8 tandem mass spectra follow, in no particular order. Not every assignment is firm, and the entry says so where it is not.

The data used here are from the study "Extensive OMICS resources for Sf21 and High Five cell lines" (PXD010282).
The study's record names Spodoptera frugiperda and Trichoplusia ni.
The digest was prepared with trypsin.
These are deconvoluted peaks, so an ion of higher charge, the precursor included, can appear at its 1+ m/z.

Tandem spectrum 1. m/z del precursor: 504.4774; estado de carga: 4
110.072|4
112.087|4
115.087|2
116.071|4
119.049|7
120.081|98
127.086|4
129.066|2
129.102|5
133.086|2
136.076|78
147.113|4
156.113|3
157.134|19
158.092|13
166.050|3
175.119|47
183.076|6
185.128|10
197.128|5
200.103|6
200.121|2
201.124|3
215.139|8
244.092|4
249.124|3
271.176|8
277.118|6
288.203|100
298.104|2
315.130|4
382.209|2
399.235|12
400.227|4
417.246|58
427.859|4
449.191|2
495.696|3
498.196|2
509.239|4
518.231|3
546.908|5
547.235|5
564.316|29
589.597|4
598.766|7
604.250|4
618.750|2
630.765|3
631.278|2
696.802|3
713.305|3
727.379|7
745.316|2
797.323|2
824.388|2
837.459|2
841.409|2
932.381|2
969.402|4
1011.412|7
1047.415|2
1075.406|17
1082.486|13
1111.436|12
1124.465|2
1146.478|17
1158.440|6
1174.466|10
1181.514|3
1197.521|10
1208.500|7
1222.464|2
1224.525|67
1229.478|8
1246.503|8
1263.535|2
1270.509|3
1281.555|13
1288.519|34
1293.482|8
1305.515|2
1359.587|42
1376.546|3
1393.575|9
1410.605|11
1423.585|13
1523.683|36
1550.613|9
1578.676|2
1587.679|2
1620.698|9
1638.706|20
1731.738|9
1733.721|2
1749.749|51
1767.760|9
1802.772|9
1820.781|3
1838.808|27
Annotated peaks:
175.119	y1 +R
288.203	y2 +I
417.246	y3 +E
564.316	y4 +F
727.379	y5 +Y
1587.679	y12
185.128	b2 +IA
1075.406	b9
1174.466	b10 +V
1288.519	b11 +N
158.092	y1-NH3
271.176	y2-NH3
399.235	y3-H2O
200.121	y3-H2O++
824.388	y6-NH3
1410.605	y11-CH4SO
1523.683	y12-CH4SO
1638.706	y13-CH4SO
1011.412	b9-CH4SO
1224.525	b11-CH4SO
1270.509	b11-H2O
157.134	a2
1047.415	a9
1146.478	a10
200.103	internal AQ
244.092	internal QD
249.124	internal FE-CO
277.118	internal FE
315.130	internal AQD
112.087	immonium R-NH3
120.081	immonium F
136.076	immonium Y
Putative peptide: IAQDLEM[Oxidation]YGVNYFEIR + a calcium ion in place of two protons (+37.947 Da) (site open) (0.90)

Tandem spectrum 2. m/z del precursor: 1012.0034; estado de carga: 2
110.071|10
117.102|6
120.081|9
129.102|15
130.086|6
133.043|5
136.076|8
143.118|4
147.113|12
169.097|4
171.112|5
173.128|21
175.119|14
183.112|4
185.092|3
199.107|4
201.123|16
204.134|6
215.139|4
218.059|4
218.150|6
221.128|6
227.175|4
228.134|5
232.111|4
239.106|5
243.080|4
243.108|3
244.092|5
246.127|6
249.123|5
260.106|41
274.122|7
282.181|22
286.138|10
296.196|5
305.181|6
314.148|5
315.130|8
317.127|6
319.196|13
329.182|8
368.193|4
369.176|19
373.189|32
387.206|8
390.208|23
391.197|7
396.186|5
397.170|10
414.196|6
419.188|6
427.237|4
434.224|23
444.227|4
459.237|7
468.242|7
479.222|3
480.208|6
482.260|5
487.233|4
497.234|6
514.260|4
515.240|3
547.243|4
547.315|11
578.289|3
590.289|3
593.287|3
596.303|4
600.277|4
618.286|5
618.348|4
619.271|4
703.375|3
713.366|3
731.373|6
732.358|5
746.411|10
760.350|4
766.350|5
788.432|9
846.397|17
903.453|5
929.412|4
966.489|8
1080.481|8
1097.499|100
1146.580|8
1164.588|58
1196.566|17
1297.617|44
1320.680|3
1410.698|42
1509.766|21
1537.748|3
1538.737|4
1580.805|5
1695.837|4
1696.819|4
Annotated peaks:
147.113	y1 +K
218.150	y2 +A
319.196	y3 +T
434.224	y4 +N[Deamidated]
547.315	y5 +L
618.348	y6 +A
746.411	y8 +GA
966.489	y10 +GY
1164.588	y12 +PT
1320.680	y14 +GV
1537.748	y16 +GC[Carbamidomethyl]
260.106	b2 +VC[Carbamidomethyl]
373.189	b3 +L
760.350	b7
129.102	y1-H2O
130.086	y1-NH3
201.123	y2-NH3
1146.580	y12-H2O
232.111	a2
732.358	a7
317.127	internal C[Carbamidomethyl]GV
387.206	internal C[Carbamidomethyl]LL
444.227	internal C[Carbamidomethyl]LLG
133.043	immonium C(cam)
136.076	immonium Y
Putative peptide: VC[Carbamidomethyl]LLGC[Carbamidomethyl]GVPTGYGAALN[Deamidated]TAK (0.99)

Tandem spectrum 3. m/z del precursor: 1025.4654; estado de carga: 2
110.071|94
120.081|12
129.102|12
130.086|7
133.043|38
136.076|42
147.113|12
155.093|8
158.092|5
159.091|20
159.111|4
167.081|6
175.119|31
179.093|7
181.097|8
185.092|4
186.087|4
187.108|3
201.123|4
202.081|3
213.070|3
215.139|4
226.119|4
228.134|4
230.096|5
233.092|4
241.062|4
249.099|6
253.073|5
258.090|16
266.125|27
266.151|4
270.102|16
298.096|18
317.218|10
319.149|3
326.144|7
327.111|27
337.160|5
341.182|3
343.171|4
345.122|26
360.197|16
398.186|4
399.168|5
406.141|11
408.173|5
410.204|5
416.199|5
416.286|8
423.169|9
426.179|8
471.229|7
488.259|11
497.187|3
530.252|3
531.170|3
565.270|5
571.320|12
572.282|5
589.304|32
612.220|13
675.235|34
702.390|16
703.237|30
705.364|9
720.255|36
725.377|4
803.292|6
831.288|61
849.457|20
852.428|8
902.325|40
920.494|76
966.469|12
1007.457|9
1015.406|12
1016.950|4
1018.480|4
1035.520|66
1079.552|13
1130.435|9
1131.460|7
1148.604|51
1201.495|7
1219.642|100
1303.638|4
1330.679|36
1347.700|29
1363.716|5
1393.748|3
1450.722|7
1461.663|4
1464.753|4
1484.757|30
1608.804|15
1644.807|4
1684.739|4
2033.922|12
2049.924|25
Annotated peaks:
175.119	y1 +R
360.197	y3 +GQ
488.259	y4 +Q
589.304	y5 +T
702.390	y6 +I
849.457	y7 +F
920.494	y8 +A
1035.520	y9 +D
1148.604	y10 +I
1219.642	y11 +A
1347.700	y12 +Q
1484.757	y13 +H
1644.807	y14 +C[Carbamidomethyl]
406.141	b3 +C[Pyro-carbamidomethyl]VY
703.237	b5 +C[Carbamidomethyl]H
831.288	b6 +Q
902.325	b7 +A
1015.406	b8 +I
1130.435	b9 +D
158.092	y1-NH3
343.171	y3-NH3
471.229	y4-NH3
572.282	y5-NH3
1018.480	y9-NH3
1330.679	y12-NH3
675.235	a5
803.292	a6
1016.950	p-NH3++
2049.924	p
186.087	internal QG
215.139	internal IT
266.125	internal HQ
270.102	internal C[Carbamidomethyl]H-CO
298.096	internal C[Carbamidomethyl]H
337.160	internal HQA
423.169	internal VYC[Carbamidomethyl]
110.071	immonium H
120.081	immonium F
133.043	immonium C(cam)
136.076	immonium Y
Putative peptide: C[Pyro-carbamidomethyl]VYC[Carbamidomethyl]HQAIDAFITQGQR (0.70)

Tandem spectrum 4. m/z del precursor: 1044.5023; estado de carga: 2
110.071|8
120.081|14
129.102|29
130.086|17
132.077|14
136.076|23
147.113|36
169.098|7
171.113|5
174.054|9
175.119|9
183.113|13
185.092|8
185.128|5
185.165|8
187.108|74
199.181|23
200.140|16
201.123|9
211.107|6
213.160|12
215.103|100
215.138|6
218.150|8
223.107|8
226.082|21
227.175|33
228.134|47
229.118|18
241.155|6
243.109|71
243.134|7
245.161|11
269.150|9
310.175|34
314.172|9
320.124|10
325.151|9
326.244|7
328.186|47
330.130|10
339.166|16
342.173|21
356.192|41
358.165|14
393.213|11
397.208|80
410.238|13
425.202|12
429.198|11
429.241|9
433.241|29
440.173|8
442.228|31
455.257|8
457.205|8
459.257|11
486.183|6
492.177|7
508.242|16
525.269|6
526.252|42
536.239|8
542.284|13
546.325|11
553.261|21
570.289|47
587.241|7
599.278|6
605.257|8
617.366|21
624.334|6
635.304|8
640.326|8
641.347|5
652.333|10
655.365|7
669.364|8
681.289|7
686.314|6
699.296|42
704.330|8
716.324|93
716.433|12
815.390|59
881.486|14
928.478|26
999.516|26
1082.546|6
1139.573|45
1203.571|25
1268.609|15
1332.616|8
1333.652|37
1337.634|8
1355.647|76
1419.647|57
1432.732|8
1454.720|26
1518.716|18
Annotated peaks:
147.113	y1 +K
310.175	y2 +Y
397.208	y3 +S
526.252	y4 +E
716.324	y5 +W[Trp->Kynurenin]
815.390	y6 +V
928.478	y7 +L
999.516	y8 +A
1203.571	y10 +GM[Oxidation]
1332.616	y11 +E
1419.647	y12 +S
1518.716	y13 +V
215.103	b2 +DV
328.186	b3 +L
442.228	b4 +N
570.289	b5 +Q
129.102	y1-H2O
130.086	y1-NH3
508.242	y4-H2O
699.296	y5-NH3
1082.546	y9-CH4SO
1139.573	y10-CH4SO
1268.609	y11-CH4SO
1454.720	y13-CH4SO
425.202	b4-NH3
553.261	b5-NH3
652.333	b6-NH3
1355.647	b13-NH3
187.108	a2
185.128	internal AL
185.165	internal VL-CO
200.140	internal LN-CO
213.160	internal VL
228.134	internal LN
243.109	internal NQ
320.124	internal W[Trp->Kynurenin]E
356.192	internal LNQ
136.076	immonium Y
Putative peptide: DVLNQVSEGM[Oxidation]ALVW[Trp->Kynurenin]ESYK (0.90)

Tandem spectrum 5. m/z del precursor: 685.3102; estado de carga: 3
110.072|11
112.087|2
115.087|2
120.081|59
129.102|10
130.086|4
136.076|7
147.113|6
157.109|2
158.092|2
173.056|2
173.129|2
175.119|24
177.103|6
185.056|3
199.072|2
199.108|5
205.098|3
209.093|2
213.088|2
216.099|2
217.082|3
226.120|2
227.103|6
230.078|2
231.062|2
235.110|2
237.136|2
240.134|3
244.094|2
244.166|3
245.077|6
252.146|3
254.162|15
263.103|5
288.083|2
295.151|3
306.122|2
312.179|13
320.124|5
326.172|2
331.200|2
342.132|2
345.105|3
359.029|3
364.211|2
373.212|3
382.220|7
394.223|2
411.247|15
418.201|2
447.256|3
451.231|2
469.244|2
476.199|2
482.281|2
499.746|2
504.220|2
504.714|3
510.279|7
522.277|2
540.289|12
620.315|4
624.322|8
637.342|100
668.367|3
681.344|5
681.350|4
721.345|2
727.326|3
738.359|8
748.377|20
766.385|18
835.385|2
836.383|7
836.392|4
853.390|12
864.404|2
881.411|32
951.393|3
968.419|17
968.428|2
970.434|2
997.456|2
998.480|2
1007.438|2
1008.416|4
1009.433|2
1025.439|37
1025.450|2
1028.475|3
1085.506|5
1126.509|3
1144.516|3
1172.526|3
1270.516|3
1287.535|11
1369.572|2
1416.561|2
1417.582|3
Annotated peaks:
175.119	y1 +R
312.179	y2 +H
411.247	y3 +V
540.289	y4 +E
637.342	y5 +P
766.385	y6 +E
881.411	y7 +D
1028.475	y8 +F
1085.506	y9 +G
254.162	b2 +RP
382.220	b3 +Q
510.279	b4 +Q
624.322	b5 +N
681.344	b6 +G
738.359	b7 +G
853.390	b8 +D
968.419	b9 +D
1025.439	b10 +G
1287.535	b12 +FD
157.109	y1-H2O
158.092	y1-NH3
295.151	y2-NH3
394.223	y3-NH3
522.277	y4-H2O
620.315	y5-NH3
748.377	y6-H2O
237.136	b2-NH3
364.211	b3-H2O
721.345	b7-NH3
835.385	b8-H2O
951.393	b9-NH3
476.199	b9-NH3++
1007.438	b10-H2O
1008.416	b10-NH3
504.220	b10-H2O++
504.714	b10-NH3++
1270.516	b12-NH3
482.281	a4
173.056	internal GD
177.103	internal GF-CO
199.108	internal EP-CO
205.098	internal GF
209.093	internal EP-H2O
217.082	internal DE-CO
226.120	internal PQ
227.103	internal EP
230.078	internal GGD
231.062	internal DD
235.110	internal FD-CO
245.077	internal DE
263.103	internal FD
288.083	internal GDD
320.124	internal DGF
326.172	internal PEV
342.132	internal DEP
345.105	internal GGDD
110.072	immonium H
112.087	immonium R-NH3
120.081	immonium F
836.383	b8-H2O M+1
836.392	b8-H2O M+1
Putative peptide: RPQQNGGDDGFDEPEVHR via the M+1 peak (0.99)

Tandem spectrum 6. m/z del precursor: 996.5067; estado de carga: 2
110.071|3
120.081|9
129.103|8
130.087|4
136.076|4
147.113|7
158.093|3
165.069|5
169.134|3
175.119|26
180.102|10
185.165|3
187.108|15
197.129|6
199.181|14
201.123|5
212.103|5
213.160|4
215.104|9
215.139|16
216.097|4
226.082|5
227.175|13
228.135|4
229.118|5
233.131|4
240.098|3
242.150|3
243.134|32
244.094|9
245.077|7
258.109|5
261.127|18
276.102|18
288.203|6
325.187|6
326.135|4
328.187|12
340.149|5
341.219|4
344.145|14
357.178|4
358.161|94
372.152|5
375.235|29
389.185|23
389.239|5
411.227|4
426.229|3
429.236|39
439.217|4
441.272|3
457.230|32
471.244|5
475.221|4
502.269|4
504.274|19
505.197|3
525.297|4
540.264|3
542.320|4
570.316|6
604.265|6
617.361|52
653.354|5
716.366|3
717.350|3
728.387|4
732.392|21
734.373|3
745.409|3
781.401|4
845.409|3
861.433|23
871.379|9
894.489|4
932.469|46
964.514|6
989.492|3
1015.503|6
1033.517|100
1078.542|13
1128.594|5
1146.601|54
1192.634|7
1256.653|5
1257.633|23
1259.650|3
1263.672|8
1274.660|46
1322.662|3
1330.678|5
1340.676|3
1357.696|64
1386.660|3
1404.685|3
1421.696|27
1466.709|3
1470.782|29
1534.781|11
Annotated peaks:
175.119	y1 +R
288.203	y2 +I
375.235	y3 +S
504.274	y4 +E
617.361	y5 +L
732.392	y6 +D
861.433	y7 +E
932.469	y8 +A
1033.517	y9 +T
1146.601	y10 +L
1274.660	y11 +Q
1421.696	y12 +M[Oxidation]
1534.781	y13 +I
243.134	b2 +LE
358.161	b3 +D
457.230	b4 +V
570.316	b5 +I
717.350	b6 +M[Oxidation]
845.409	b7 +Q
158.093	y1-NH3
1015.503	y9-H2O
1128.594	y10-H2O
1256.653	y11-H2O
1257.633	y11-NH3
1357.696	y12-CH4SO
1470.782	y13-CH4SO
340.149	b3-H2O
439.217	b4-H2O
653.354	b6-CH4SO
894.489	b8-CH4SO
215.139	a2
429.236	a4
542.320	a5
185.165	internal VI-CO
187.108	internal DV-CO
201.123	internal SI
213.160	internal VI
215.104	internal DV
229.118	internal DL
233.131	internal IM[Oxidation]-CO
242.150	internal QL
245.077	internal ED
261.127	internal IM[Oxidation]
276.102	internal M[Oxidation]Q
326.135	internal EDV-H2O
328.187	internal DVI
344.145	internal EDV
389.185	internal IM[Oxidation]Q
475.221	internal DVIM[Oxidation]
502.269	internal IM[Oxidation]QL
Putative peptide: LEDVIM[Oxidation]QLTAEDLESIR via the M+1 peak (0.99)

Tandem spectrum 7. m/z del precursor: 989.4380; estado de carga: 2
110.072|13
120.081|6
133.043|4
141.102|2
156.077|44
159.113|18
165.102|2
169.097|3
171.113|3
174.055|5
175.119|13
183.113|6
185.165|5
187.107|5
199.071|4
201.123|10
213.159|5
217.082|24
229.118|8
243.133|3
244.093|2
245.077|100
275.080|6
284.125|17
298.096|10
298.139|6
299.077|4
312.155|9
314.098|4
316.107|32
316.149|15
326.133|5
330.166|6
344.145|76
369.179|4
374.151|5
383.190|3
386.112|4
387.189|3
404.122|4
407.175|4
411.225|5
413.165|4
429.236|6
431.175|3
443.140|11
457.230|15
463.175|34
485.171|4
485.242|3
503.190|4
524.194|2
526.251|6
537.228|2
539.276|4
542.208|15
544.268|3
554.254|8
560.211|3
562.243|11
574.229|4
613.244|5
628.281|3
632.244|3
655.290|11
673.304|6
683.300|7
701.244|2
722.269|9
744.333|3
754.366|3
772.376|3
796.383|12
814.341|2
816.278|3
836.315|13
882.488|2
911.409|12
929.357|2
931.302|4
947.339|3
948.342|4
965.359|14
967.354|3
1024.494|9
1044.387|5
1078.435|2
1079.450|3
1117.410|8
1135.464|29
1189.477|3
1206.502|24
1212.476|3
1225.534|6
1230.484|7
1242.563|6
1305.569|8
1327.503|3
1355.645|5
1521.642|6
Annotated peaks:
156.077	y1 +H
316.107	y2 +C[Carbamidomethyl]
463.175	y3 +F
562.243	y4 +V
722.269	y5 +C[Carbamidomethyl]
836.315	y6 +N
965.359	y7 +E
1078.435	y8 +I
1135.464	y9 +G
1206.502	y10 +A
1305.569	y11 +V
1521.642	y13 +SE
245.077	b2 +DE
344.145	b3 +V
457.230	b4 +L
673.304	b6 +SE
772.376	b7 +V
298.096	y2-H2O
1189.477	y10-NH3
326.133	b3-H2O
526.251	b5-H2O
655.290	b6-H2O
754.366	b7-H2O
217.082	a2
316.149	a3
429.236	a4
171.113	internal VA
183.113	internal LS-H2O
185.165	internal VL-CO
201.123	internal LS
213.159	internal VL
229.118	internal EV
243.133	internal IE
244.093	internal EN
275.080	internal NC[Carbamidomethyl]
312.155	internal LSE-H2O
330.166	internal LSE
374.151	internal NC[Carbamidomethyl]V
386.112	internal ENC[Carbamidomethyl]-H2O
387.189	internal SEVA
404.122	internal ENC[Carbamidomethyl]
407.175	internal C[Carbamidomethyl]VF
503.190	internal ENC[Carbamidomethyl]V
110.072	immonium H
120.081	immonium F
133.043	immonium C(cam)
Putative peptide: DEVLSEVAGIENC[Carbamidomethyl]VFC[Carbamidomethyl]H (0.99)

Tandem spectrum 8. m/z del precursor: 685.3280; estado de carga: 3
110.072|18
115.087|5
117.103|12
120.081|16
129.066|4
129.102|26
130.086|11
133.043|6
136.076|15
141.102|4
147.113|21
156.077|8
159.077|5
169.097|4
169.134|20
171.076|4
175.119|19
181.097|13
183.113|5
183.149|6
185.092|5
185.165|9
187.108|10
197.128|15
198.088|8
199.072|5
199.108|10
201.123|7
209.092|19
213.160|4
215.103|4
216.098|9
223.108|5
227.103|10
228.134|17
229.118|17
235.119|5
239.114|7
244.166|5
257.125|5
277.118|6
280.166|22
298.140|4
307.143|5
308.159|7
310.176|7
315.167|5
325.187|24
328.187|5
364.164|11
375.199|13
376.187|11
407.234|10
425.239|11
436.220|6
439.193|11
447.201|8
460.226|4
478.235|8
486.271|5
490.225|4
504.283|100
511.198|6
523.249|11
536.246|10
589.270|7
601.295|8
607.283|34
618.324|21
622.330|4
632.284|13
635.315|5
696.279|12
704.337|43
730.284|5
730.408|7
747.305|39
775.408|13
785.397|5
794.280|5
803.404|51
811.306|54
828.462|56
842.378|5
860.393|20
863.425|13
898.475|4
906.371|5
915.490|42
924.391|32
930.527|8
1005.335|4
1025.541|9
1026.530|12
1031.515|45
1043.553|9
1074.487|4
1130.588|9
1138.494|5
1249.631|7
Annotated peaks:
147.113	y1 +K
307.143	y2 +C[Carbamidomethyl]
364.164	y3 +G
511.198	y4 +M[Oxidation]
696.279	y6 +GQ
811.306	y7 +N[Deamidated]
924.391	y8 +I
1138.494	y10 +DV
169.097	b2 +AP
478.235	b5 +HTA
607.283	b6 +E
704.337	b7 +P
803.404	b8 +V
1031.515	b10 +ID
1130.588	b11 +V
129.102	y1-H2O
130.086	y1-NH3
447.201	y4-CH4SO
632.284	y6-CH4SO
747.305	y7-CH4SO
794.280	y7-NH3
860.393	y8-CH4SO
1074.487	y10-CH4SO
460.226	b5-H2O
589.270	b6-H2O
785.397	b8-H2O
898.475	b9-H2O
141.102	a2
775.408	a8
298.140	internal AEP
328.187	internal VID
425.239	internal PVID
439.193	internal HTAE
536.246	internal PHTAE
110.072	immonium H
133.043	immonium C(cam)
Putative peptide: APHTAEPVIDVIN[Deamidated]GQM[Oxidation]GC[Carbamidomethyl]K (0.99)